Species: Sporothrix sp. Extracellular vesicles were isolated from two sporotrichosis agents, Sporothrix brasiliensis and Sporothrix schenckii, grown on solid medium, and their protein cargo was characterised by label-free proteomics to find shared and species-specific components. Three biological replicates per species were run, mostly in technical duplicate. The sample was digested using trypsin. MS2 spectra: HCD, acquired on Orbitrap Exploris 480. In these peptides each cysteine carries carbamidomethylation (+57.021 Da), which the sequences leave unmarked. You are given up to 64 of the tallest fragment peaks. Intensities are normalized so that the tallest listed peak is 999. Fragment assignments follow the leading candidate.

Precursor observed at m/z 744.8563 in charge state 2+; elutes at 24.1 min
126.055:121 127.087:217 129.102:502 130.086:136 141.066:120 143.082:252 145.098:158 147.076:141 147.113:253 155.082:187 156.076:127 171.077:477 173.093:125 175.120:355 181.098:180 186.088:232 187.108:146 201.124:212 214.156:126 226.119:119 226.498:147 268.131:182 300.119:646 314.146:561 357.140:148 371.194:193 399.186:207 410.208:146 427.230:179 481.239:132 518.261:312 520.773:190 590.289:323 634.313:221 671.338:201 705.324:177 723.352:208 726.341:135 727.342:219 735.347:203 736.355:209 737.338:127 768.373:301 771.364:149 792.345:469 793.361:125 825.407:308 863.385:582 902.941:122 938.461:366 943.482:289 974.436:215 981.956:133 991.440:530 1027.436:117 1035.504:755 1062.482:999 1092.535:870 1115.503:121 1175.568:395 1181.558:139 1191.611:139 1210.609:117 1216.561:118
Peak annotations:
175.120 y1 +R
705.324 y6
792.345 y7 +S
863.385 y8 +A
991.440 y9 +Q
1062.482 y10 +A
1175.568 y11 +L
186.088 b2 +AN
314.146 b3 +Q
427.230 b4 +L
410.208 b4-NH3
481.239 b5-NH3
Peptide matches:
  ANQLAQASENDATR (prob. 45%)
  ANQLAQASDNEATR (prob. 45%)
The evidence is split between these peptides.
Observed mass: 1487.698 Da